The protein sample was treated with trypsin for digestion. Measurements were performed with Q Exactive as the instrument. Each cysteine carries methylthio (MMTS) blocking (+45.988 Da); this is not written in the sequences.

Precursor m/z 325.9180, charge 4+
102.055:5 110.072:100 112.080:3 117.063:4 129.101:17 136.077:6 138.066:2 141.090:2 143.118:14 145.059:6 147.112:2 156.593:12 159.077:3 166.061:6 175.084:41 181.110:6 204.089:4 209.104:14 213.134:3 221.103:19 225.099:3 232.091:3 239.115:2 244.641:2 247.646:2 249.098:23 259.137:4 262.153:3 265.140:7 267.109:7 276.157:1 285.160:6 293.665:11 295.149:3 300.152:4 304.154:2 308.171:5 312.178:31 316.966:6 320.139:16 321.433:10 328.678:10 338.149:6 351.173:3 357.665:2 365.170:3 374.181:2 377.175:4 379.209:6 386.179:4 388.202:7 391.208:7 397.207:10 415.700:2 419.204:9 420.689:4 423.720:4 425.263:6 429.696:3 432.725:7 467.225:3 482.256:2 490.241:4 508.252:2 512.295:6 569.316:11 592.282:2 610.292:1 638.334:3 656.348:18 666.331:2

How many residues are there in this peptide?
Residues: 12.

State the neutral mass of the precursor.
Neutral mass = 4 × (m/z − 1.00728) = 1299.643 Da.

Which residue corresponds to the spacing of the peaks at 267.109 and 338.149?
The difference is 71.040, which corresponds to alanine (A), residue mass 71.037.

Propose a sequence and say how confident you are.
EHAVAHSGSLHR
Certainty: confident

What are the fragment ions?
[(102.055, "a1+"), (110.072, "immonium H"), (156.593, "y2++"), (181.110, "internal HA-CO"), (209.104, "internal HA"), (213.134, "y3++"), (225.099, "internal HS"), (232.091, "internal SGS"), (239.115, "a2+"), (247.646, "y4-H2O++"), (249.098, "b2-H2O+"), (265.140, "y7+++"), (267.109, "b2+"), (276.157, "y5-H2O++"), (285.160, "y5++"), (295.149, "y2-NH3+"), (308.171, "internal HAV"), (312.178, "y2+"), (320.139, "b3-H2O+"), (328.678, "y6++"), (338.149, "b3+"), (379.209, "internal HAVA"), (386.179, "b8-H2O++"), (388.202, "y7-H2O++"), (391.208, "y11+++"), (397.207, "y7++"), (419.204, "b4-H2O+"), (423.720, "y8-H2O++"), (425.263, "y3+"), (429.696, "b9-H2O++"), (432.725, "y8++"), (482.256, "y9++"), (490.241, "b5-H2O+"), (508.252, "b5+"), (512.295, "y4+"), (569.316, "y5+"), (638.334, "y6-H2O+"), (656.348, "y6+")]

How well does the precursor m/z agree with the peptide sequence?
We calculate m/z 325.9181, so the error is -0.3 ppm.